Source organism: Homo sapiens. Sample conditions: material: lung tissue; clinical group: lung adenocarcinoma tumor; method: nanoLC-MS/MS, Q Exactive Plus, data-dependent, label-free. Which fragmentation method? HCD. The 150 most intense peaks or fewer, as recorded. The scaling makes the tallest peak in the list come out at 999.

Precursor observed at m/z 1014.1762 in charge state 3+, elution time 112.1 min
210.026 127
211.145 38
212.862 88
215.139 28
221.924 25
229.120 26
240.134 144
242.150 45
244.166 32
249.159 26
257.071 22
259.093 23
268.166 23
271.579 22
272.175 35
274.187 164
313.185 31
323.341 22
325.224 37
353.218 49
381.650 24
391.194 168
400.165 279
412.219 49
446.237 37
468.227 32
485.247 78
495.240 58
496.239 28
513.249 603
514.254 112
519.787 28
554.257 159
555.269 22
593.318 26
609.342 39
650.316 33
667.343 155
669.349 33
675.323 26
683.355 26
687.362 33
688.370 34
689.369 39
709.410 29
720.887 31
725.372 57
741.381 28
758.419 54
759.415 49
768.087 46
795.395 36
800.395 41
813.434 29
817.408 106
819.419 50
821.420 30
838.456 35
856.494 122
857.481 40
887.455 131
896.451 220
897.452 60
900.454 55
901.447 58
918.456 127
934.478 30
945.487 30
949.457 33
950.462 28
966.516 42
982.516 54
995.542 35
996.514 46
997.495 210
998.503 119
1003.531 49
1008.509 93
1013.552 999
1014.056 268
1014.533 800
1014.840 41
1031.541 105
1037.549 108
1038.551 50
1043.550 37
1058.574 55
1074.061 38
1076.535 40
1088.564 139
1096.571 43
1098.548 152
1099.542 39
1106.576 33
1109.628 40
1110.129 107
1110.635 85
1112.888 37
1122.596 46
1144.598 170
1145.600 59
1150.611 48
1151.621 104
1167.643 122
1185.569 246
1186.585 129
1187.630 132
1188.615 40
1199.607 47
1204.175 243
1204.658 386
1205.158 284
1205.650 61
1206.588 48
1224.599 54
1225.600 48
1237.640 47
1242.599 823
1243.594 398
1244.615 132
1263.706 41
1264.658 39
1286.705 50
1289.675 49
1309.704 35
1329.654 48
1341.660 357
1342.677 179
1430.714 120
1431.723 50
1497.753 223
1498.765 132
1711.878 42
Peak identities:
  211.145 int(LP)
  215.139 int(TL)
  240.134 int(PAA)
  242.150 int(QL)
  313.185 int(GVVG)
  353.218 int(PAAL)
  391.194 y3
  400.165 b4
  412.219 int(PLSN)
  495.240 b5-H2O
  496.239 b5-H2O isotope
  513.249 b5
  514.254 b5 isotope
  554.257 y4
  650.316 y5-NH3
  667.343 y5
  688.370 int(PLSNLY)
  795.395 y6
  896.451 y7
  897.452 y7 isotope
  997.495 y8
  998.503 y8 isotope
  1008.509 precursor-NH3+++
  1037.549 b10
  1038.551 b10 isotope
  1098.548 y9
  1099.542 y9 isotope
  1185.569 y10
  1224.599 y11-H2O
  1225.600 y11-H2O isotope
  1242.599 y11
  1243.594 y11 isotope
  1264.658 y23++
  1329.654 b12
  1341.660 y12
  1430.714 b13
  1431.723 b13 isotope
  1497.753 y14
  1498.765 y14 isotope
  1711.878 y16
Shortlist:
1. C[+57.0215]PAALPLSNLYETLGVVGSTTTQLYTDR, 0.99
PTMs: carbamidomethylation on C1; Formula: C133H214N34O45S; Precursor error: -5.1 ppm; Share of listed intensity explained: 42%; Bonds covered: 16 of 27; Protein: Transforming growth factor-beta-induced protein ig-h3 (TGFBI, Q15582); Position in protein: 97-124; Observed mass: 3039.507 Da